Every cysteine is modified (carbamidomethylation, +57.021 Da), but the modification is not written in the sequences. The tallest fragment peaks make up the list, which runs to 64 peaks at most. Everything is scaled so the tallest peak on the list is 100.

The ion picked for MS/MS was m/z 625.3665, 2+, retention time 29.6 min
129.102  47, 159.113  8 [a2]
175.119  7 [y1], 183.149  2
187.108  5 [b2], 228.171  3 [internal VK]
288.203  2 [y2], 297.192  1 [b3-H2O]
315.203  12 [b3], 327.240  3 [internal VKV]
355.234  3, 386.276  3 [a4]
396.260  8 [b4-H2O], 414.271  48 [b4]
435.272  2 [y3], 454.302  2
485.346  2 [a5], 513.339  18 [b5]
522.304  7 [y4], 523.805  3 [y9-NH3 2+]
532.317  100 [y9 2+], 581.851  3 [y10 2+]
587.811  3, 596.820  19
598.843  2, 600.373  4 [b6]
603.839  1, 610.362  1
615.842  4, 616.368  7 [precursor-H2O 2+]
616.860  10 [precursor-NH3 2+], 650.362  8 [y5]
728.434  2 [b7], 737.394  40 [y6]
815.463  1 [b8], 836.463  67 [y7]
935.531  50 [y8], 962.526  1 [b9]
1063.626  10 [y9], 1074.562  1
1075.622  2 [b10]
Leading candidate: SVKVVSQSFIR
Confidence: high
Elemental formula: C56H96N16O16
Calculated mass: 1248.7190 Da
Intensity explained: 84%
Bonds covered: 10 of 10

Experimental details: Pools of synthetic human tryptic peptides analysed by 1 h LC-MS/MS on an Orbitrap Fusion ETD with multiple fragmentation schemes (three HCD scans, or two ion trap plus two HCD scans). Fragmentation: HCD. Material: synthetic peptides.